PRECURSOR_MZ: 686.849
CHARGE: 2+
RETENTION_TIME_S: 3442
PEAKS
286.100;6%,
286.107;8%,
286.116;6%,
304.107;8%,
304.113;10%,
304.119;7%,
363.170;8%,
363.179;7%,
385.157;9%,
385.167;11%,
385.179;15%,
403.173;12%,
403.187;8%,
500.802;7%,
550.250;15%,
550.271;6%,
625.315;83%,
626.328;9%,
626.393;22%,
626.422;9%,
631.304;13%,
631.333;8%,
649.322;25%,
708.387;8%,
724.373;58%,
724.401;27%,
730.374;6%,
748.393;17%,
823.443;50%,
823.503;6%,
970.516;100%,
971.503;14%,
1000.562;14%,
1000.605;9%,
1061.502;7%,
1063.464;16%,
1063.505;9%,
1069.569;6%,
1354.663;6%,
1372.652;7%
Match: SDTVFVVPAGHPF
Conf.: probable, 90%
Intensity explained: 62%; Bond coverage: 5 of 12; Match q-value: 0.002; Termini: one end was not made by the enzyme; Residues whose order the peaks leave open: S1-T3, P8-F13
Peaks accounted for: 625.315 = y_6, 724.373 = y_7, 823.443 = y_8, 970.516 = y_9, 1069.569 = y_10, 304.113 = b_3, 403.187 = b_4, 550.250 = b_5, 649.322 = b_6, 748.393 = b_7, 286.100 = b_3-H2O, 385.167 = b_4-H2O, 631.304 = b_6-H2O, 730.374 = b_7-H2O, 363.179 = int PAGH

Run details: Sample organism: Gossypium hirsutum. Recorded for this sample: material: cottonseed meal protein isolate; treatment: gossypol removal (phosphoric acid in ethanol). The protein sample was treated with trypsin for digestion. The experiment used TripleTOF 6600 as its mass spectrometer.